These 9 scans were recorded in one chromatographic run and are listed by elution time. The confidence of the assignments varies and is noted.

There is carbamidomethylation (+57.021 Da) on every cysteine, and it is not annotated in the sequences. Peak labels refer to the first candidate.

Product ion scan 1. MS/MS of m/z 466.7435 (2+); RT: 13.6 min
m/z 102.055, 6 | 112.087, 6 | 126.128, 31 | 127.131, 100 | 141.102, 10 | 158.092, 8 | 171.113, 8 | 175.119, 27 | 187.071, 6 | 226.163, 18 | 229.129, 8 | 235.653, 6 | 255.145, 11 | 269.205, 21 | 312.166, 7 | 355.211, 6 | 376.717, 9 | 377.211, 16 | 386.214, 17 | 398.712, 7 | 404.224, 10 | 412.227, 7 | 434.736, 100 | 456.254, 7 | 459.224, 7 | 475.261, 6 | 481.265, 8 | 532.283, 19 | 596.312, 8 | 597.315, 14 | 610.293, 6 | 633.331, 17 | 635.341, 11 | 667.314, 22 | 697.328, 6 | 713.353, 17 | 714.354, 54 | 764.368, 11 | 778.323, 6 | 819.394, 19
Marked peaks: 175.119 y1 +R | 404.224 y4 +GTA | 475.261 y5 +A | 532.283 y6 +G | 633.331 y7 +T | 819.394 y9 +GE | 171.113 b2 +LG | 158.092 y1-NH3 | 229.129 y2-NH3 | 386.214 y4-H2O | 102.055 imm E | 112.087 imm R-NH3
Ranked matches:
1. LGETGAGTAR - 0.99
Explained intensity: 22%
Taxon: Actinosynnema pretiosum

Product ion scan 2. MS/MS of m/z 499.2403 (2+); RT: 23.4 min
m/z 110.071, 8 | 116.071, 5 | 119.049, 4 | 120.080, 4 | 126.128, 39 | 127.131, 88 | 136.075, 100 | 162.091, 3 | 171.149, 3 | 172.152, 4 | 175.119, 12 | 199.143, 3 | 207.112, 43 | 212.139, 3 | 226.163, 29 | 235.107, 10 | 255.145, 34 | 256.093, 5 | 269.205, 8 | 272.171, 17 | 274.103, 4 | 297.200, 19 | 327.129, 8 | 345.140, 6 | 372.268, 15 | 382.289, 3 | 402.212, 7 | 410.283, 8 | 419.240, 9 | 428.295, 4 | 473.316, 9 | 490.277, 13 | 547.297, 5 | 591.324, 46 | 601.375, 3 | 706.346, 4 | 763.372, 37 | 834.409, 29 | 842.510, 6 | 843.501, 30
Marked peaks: 175.119 y1 +R | 272.171 y2 +P | 419.240 y3 +F | 490.277 y4 +A | 591.324 y5 +T | 706.346 y6 +D | 763.372 y7 +G | 834.409 y8 +A | 235.107 b2 +YA | 255.145 y2-NH3 | 402.212 y3-NH3 | 207.112 a2 | 256.093 internal-GDT-H2O | 274.103 internal-GDT | 345.140 internal-AGDT | 120.080 imm F | 136.075 imm Y
Ranked matches:
1. YAGDTAFPR - 0.99
Explained intensity: 55%
Taxon: Actinosynnema pretiosum

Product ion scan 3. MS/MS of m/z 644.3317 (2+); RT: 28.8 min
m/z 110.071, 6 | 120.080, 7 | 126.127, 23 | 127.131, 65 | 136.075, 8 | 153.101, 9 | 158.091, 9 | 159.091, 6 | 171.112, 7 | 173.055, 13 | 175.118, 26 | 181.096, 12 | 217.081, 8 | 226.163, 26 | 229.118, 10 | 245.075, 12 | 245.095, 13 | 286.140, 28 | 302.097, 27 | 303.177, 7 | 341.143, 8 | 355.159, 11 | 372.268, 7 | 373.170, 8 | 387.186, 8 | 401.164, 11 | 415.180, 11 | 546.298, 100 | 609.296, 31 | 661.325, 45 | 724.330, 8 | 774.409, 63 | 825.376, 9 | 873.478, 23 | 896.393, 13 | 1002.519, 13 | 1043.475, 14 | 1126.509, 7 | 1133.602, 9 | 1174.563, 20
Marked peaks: 175.118 y1 +R | 303.177 y3 +AG | 546.298 y6 +GSV | 661.325 y7 +D | 774.409 y8 +I | 873.478 y9 +V | 1002.519 y10 +E | 1174.563 y12 +GD | 171.112 b2 +IG | 286.140 b3 +D | 415.180 b4 +E | 158.091 y1-NH3 | 153.101 b2-H2O | 387.186 a4 | 173.055 internal-GD | 217.081 internal-DE-CO | 229.118 internal-EV | 245.075 internal-DE | 302.097 internal-GDE | 373.170 internal-IDGS | 401.164 internal-GDEV
Ranked matches:
1. IGDEVIDGSVAGR - 0.99
Explained intensity: 62%
Taxon: Actinosynnema pretiosum

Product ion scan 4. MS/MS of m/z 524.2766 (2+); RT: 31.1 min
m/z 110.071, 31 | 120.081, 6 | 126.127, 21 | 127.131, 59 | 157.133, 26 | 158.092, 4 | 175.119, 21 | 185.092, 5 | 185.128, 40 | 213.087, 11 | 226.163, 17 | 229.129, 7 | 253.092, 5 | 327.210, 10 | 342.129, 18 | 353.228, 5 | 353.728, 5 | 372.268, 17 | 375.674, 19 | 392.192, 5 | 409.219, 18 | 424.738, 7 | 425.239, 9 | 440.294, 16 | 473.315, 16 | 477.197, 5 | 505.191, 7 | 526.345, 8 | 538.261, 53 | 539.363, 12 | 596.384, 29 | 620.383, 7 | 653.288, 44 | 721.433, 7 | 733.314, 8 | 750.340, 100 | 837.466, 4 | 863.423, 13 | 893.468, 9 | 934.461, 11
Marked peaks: 175.119 y1 +R | 409.219 y3 +YA | 538.261 y4 +E | 653.288 y5 +D | 750.340 y6 +P | 375.674 y6++ | 863.423 y7 +L | 934.461 y8 +A | 185.128 b2 +LA | 158.092 y1-NH3 | 229.129 y2-NH3 | 392.192 y3-NH3 | 733.314 y6-NH3 | 157.133 a2 | 185.092 internal-PD-CO | 213.087 internal-PD | 342.129 internal-PDE | 505.191 internal-PDEY
Ranked matches:
1. LALPDEYAR - 0.99
Explained intensity: 58%
Taxon: Actinosynnema pretiosum

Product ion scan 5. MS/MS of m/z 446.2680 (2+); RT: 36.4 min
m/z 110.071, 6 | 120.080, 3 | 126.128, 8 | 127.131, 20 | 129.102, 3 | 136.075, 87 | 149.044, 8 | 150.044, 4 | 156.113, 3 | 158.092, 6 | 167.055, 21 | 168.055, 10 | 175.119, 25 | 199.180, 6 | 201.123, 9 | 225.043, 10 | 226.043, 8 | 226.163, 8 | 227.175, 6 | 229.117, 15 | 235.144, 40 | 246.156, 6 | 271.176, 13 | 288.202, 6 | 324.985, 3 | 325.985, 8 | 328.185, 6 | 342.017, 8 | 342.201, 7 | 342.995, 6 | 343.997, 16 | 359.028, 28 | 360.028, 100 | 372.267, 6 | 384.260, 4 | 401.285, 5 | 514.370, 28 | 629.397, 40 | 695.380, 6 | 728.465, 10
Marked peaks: 175.119 y1 +R | 288.202 y2 +L | 401.285 y3 +I | 514.370 y4 +L | 629.397 y5 +D | 728.465 y6 +V | 158.092 y1-NH3 | 271.176 y2-NH3 | 384.260 y3-NH3 | 235.144 a2 | 199.180 internal-LI-CO | 201.123 internal-DL-CO | 227.175 internal-LI | 229.117 internal-DL | 328.185 internal-VDL | 342.201 internal-DLI | 136.075 imm Y
Ranked matches:
1. YVDLILR - 0.99
Explained intensity: 51%
Taxon: Actinosynnema pretiosum

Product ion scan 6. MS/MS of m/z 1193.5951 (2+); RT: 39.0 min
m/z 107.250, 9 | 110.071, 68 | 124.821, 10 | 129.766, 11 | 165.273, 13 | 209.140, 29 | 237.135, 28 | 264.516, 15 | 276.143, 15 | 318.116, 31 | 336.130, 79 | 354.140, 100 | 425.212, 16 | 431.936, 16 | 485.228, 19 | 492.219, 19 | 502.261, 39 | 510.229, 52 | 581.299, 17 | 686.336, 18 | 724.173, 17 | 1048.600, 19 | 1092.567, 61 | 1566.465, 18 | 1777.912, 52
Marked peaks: 502.261 y4 | 1092.567 y9 | 354.140 b3 +ESH | 510.229 b5 +VG | 336.130 b3-H2O | 492.219 b5-H2O | 581.299 b12-H2O++ | 209.140 internal-HV-CO | 237.135 internal-HV | 110.071 imm H
Ranked matches:
1. ESHVGVPALTSTDYVNTIPTER - 0.60
2. something else - 0.40

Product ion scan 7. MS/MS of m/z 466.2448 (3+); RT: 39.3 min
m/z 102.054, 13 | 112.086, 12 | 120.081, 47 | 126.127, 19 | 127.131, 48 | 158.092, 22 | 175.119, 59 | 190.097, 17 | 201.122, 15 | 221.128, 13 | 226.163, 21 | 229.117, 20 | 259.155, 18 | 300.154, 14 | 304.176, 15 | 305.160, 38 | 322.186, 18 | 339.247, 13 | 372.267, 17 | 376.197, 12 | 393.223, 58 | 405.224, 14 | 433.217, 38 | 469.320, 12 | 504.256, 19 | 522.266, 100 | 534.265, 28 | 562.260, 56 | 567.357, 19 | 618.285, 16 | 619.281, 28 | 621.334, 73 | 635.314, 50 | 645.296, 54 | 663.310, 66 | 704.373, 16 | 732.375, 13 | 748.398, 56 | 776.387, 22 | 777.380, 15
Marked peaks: 175.119 y1 +R | 322.186 y2 +F | 393.223 y3 +A | 522.266 y4 +E | 621.334 y5 +V | 304.176 b2 +RF | 433.217 b3 +E | 562.260 b4 +E | 663.310 b5 +T | 776.387 b6 +L | 158.092 y1-NH3 | 305.160 y2-NH3 | 376.197 y3-NH3 | 504.256 y4-H2O | 645.296 b5-H2O | 405.224 a3 | 534.265 a4 | 635.314 a5 | 748.398 a6 | 201.122 internal-VE-CO | 229.117 internal-VE | 300.154 internal-VEA | 102.054 imm E | 112.086 imm R-NH3 | 120.081 imm F
Ranked matches:
1. RFEETLVEAFR - 0.99
Explained intensity: 76%
Taxon: Actinosynnema pretiosum

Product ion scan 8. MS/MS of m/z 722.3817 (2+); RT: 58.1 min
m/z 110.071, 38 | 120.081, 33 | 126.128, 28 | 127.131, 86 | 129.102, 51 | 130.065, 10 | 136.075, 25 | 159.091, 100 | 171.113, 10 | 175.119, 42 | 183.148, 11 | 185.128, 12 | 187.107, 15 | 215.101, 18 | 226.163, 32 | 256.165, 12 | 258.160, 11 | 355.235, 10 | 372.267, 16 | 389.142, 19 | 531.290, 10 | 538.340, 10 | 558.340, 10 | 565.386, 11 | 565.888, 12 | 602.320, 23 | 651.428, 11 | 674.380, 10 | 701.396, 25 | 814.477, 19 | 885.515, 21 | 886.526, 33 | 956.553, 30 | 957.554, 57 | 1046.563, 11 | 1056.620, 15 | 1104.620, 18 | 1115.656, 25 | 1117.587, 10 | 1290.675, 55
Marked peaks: 175.119 y1 +R | 531.290 y5 | 602.320 y6 +A | 701.396 y7 +V | 814.477 y8 +L | 885.515 y9 +A | 956.553 y10 +A | 389.142 b3 +SDW | 256.165 internal-AAL | 355.235 internal-VAAL | 159.091 imm W
Ranked matches:
1. SDWVAALVAAGLDR - 0.99
Explained intensity: 31%

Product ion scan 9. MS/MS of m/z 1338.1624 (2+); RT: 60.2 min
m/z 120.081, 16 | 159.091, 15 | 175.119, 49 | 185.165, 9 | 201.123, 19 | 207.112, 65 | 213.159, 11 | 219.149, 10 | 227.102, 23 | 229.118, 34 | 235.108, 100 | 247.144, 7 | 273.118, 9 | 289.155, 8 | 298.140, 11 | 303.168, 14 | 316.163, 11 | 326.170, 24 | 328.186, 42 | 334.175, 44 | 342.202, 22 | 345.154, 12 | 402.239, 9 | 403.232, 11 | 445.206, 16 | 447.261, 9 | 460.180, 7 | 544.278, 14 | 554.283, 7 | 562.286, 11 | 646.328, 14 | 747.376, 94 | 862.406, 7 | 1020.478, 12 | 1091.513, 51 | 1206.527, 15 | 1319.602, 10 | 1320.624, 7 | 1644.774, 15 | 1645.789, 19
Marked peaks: 175.119 y1 +R | 403.232 y3 +ID | 646.328 y5 +GW | 747.376 y6 +T | 862.406 y7 +D | 1020.478 y9 +SA | 1091.513 y10 +A | 1206.527 y11 +D | 1319.602 y12 +I | 1644.774 y15 +PEV | 235.108 b2 +SF | 334.175 b3 +V | 447.261 b4 +L | 562.286 b5 +D | 273.118 y2-NH3 | 316.163 b3-H2O | 544.278 b5-H2O | 207.112 a2 | 185.165 internal-VL-CO | 201.123 internal-LD-CO | 213.159 internal-VL | 219.149 internal-FV-CO | 227.102 internal-PE | 229.118 internal-LD | 247.144 internal-FV | 326.170 internal-PEV | 328.186 internal-VLD | 342.202 internal-LDL | 345.154 internal-TGW | 460.180 internal-DTGW | 554.283 internal-PEVID | 120.081 imm F | 159.091 imm W | 1645.789 y15 M+1
Ranked matches:
1. SFVLDLLDQPEVIDASADTGWIDR - 0.99
Explained intensity: 92%
Taxon: Actinosynnema pretiosum

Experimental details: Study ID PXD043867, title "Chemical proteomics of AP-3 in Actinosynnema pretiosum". Source organism: Actinosynnema pretiosum. Conditions of this sample: strain: ATCC 31280; material: mycelium cell lysate; genotype: wild type; extract: photoaffinity probe pull-down, streptavidin enrichment; tmt mix: dead-YNE control probe (126) and QG-YNE AP-3 probe (127). Proteolysis was carried out with trypsin. Fragmentation was carried out by HCD, with Orbitrap Fusion Lumos as the instrument.